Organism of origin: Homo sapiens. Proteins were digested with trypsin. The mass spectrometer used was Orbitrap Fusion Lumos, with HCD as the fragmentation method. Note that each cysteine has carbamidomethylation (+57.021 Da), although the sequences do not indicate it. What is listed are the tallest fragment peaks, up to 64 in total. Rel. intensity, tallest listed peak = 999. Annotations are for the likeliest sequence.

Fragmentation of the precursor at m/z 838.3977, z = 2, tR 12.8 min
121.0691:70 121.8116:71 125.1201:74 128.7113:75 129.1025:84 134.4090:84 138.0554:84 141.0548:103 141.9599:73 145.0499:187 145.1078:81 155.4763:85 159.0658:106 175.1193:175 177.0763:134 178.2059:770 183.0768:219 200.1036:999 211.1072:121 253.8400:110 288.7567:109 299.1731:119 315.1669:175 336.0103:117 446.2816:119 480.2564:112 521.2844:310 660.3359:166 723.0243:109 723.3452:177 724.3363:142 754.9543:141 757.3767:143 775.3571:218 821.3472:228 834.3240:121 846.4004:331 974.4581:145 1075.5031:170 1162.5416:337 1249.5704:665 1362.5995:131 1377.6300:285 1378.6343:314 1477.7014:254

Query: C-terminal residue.
The residue is arginine (R).

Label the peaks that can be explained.
175.12: y1; 660.34: y5; 775.36: y6; 846.40: y7; 974.46: y8; 1075.50: y9; 1162.54: y10; 1249.57: y11; 1377.63: y12; 200.10: b2; 299.17: b3; 183.08: b2-NH3; 315.17: internal VQS; 1378.63: y12 13C

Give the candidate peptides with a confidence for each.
{"AQVQSSTQADEDQIR": "very high, 99%"}

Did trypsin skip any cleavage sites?
No site was missed.